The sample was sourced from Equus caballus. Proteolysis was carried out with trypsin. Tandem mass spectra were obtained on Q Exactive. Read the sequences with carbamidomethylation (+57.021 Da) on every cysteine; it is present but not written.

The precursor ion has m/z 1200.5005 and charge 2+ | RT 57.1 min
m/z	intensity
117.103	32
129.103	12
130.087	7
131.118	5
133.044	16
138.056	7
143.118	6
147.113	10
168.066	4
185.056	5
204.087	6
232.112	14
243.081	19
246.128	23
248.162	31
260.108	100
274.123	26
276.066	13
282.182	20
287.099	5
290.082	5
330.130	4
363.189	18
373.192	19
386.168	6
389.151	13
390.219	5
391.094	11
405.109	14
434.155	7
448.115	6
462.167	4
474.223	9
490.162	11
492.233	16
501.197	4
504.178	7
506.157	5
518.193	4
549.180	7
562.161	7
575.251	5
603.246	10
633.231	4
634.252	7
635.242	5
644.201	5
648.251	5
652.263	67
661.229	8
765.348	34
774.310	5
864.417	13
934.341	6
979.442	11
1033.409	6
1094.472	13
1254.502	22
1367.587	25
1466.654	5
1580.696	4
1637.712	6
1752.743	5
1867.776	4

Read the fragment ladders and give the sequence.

Neutral precursor mass: 2398.986 Da, from m/z 1200.5005 at charge 2+.

From the C-terminus, the y series, with water plus one proton (19.018) as its origin:
y1 147.113: +128.095 = K
y2 248.162: +101.049 = T
y3 363.189: +115.027 = D
y4 492.233: +129.044 = E
y5 652.263: +160.030 = C(+57.02)
y6 765.348: +113.085 = L/I
y7 864.417: +99.069 = V
y8 979.442: +115.025 = D
y9 1094.472: +115.030 = D
y10 1254.502: +160.030 = C(+57.02)
y11 1367.587: +113.085 = L/I
y12 1466.654: +99.067 = V
y13 1580.696: +114.042 = N
y14 1637.712: +57.016 = G
y15 1752.743: +115.031 = perhaps D
y16 1867.776: +115.033 = D
Going from the last y ion to the whole peptide (MH+): 532.22 = an unresolved gap

Here is the b series, read from the N-terminus and starting from a proton (1.007):
b2 260.108: +259.101 = possibly C(+57.02) + V, or M + Q
b3 373.192: +113.084 = L/I
b5 648.251: +275.059 = possibly C(+57.02) + D
b ion 934.341: +286.090 = an unresolved gap
b ion 1033.409: +99.068 = V

b 373.192 plus y 1867.776 differs from the neutral mass plus two protons by 160.03 = C(+57.02)

Together the steps give [259.101 Da]LCD[115.031 Da]GNVLCDDVLCEDTK, with each open stretch written as its mass. L is written for L/I.

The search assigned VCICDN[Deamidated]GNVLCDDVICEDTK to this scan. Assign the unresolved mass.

259.101 Da is VC[Carbamidomethyl], whose residues add up to 259.099.
115.031 Da is N[Deamidated], whose residues add up to 115.027.
Peptide mass: 2398.975 Da (calculated).

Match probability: 99%
Assigned peaks: 129.103 is y1-H2O+, 130.087 is y1-NH3+, 133.044 is Imm-C(cam), 147.113 is y1+, 232.112 is a2+, 246.128 is int(CI-CO), 248.162 is y2+, 260.108 is b2+, 274.123 is int(CI), 276.066 is int(CD), 287.099 is int(N[Deamidated]GN), 290.082 is int(CE), 330.130 is int(DDV), 363.189 is y3+, 373.192 is b3+, 386.168 is int(N[Deamidated]GNV), 389.151 is int(ICD), 391.094 is int(CDN[Deamidated]), 405.109 is int(CED), 434.155 is int(CIC), 448.115 is int(CDN[Deamidated]G), 474.223 is y4-H2O+, 490.162 is int(CDDV), 492.233 is y4+, 504.178 is int(ICDN[Deamidated]), 506.157 is int(CEDT), 518.193 is int(ICED), 549.180 is int(CICD), 634.252 is y5-H2O+, 635.242 is y5-NH3+, 648.251 is b5+, 652.263 is y5+, 765.348 is y6+, 864.417 is y7+, 934.341 is b8+, 979.442 is y8+, 1033.409 is b9+, 1094.472 is y9+, 1254.502 is y10+, 1367.587 is y11+, 1466.654 is y12+, 1580.696 is y13+, 1637.712 is y14+, 1752.743 is y15+, 1867.776 is y16+